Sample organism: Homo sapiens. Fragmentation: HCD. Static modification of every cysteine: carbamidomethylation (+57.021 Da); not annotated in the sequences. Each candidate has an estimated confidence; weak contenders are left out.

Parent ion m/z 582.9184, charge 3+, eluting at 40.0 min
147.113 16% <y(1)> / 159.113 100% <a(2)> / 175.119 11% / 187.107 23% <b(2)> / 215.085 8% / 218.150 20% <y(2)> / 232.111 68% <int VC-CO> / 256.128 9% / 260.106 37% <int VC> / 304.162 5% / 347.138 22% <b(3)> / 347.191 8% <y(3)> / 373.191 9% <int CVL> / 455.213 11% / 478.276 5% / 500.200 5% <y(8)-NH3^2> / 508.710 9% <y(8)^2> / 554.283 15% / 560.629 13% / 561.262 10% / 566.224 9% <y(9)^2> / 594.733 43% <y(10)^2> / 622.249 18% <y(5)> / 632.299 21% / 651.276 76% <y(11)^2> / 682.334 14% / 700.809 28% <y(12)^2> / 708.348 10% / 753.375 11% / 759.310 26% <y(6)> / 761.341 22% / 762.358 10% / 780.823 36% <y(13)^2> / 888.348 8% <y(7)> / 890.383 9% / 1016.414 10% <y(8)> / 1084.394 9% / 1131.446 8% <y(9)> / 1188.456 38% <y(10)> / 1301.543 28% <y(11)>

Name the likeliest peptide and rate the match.
SVCVLGDQQ[Deamidated]HCDEAK
Match probability: 85%
Could also be: SVCVLGDQ[Deamidated]QHCDEAK [15%]
The fragments leave the site open.

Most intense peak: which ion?
Peak at m/z 159.113, assigned a(2): the first 2 residues (SV), charge 1+, minus CO.

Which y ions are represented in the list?
y1, y2, y3, y5, y6, y7, y8, y9, y10, y11, y12 and y13.

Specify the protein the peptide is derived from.
Large ribosomal subunit protein uL1 (RPL10A, P62906), residues 64 to 78.